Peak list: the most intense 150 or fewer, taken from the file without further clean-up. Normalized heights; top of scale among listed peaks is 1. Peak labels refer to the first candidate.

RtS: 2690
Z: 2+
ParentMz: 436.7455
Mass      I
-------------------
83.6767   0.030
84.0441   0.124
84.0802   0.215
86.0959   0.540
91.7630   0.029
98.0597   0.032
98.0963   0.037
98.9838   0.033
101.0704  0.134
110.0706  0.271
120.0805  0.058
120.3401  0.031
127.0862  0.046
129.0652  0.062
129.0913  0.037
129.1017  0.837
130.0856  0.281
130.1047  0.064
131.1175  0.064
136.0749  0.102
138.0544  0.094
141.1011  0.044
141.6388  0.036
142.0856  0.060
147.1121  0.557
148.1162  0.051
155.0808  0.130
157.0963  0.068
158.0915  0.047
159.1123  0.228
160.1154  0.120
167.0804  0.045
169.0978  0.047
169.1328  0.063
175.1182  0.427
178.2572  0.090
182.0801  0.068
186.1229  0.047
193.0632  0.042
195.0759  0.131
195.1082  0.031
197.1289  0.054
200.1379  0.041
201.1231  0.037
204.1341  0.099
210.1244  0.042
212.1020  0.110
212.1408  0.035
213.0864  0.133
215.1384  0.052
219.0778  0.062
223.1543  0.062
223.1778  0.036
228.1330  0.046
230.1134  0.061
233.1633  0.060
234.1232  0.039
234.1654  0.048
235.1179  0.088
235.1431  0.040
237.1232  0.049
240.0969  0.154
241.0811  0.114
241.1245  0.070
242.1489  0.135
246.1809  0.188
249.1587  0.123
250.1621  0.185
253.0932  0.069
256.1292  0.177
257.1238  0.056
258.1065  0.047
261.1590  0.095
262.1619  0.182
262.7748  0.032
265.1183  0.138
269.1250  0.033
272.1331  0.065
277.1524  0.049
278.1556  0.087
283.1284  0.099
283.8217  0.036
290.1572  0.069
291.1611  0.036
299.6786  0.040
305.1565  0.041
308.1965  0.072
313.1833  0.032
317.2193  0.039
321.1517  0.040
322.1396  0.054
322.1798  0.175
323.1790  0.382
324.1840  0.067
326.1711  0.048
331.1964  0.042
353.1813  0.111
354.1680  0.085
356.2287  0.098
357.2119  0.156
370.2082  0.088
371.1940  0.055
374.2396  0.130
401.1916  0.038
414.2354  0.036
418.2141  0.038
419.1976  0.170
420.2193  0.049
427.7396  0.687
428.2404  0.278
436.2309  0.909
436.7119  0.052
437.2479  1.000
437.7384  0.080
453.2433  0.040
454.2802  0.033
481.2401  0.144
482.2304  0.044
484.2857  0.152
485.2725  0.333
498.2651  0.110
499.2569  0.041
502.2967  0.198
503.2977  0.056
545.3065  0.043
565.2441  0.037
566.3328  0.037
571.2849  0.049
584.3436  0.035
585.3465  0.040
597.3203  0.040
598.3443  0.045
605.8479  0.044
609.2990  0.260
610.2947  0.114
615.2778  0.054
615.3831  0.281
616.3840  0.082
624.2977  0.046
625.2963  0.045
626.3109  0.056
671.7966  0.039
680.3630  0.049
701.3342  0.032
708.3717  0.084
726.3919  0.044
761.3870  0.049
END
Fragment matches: 147.1121 -> y1, 246.1809 -> y2, 374.2396 -> y3, 502.2967 -> y4, 615.3831 -> y5, 308.1965 -> y5++, 258.1065 -> b2, 371.1940 -> b3, 499.2569 -> b4, 726.3919 -> b6, 129.1017 -> y1-H2O, 130.0856 -> y1-NH3, 356.2287 -> y3-H2O, 357.2119 -> y3-NH3, 484.2857 -> y4-H2O, 485.2725 -> y4-NH3, 598.3443 -> y5-NH3, 299.6786 -> y5-NH3++, 240.0969 -> b2-H2O, 241.0811 -> b2-NH3, 353.1813 -> b3-H2O, 354.1680 -> b3-NH3, 481.2401 -> b4-H2O, 482.2304 -> b4-NH3, 609.2990 -> b5-H2O, 610.2947 -> b5-NH3, 708.3717 -> b6-H2O, 101.0704 -> a1, 230.1134 -> a2, 427.7396 -> p-H2O++, 370.2082 -> int(LQQ), 84.0441 -> imm. E-H2O, 84.0802 -> imm. K-NH3, 86.0959 -> imm. L/I, 130.1047 -> y1-H2O isotope, 148.1162 -> y1 isotope, 428.2404 -> p-H2O++ isotope, 503.2977 -> y4 isotope, 616.3840 -> y5 isotope
Putative IDs:
#1 QELQQVK (0.95)
Chemical formula: C37H65N11O13
Monoisotopic mass: 871.4763 Da
Precursor error: +0.1 ppm
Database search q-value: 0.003

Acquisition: The sample: organism: Saccharomyces cerevisiae. The proteins were cleaved with trypsin. The technique used to fragment the peptides was HCD.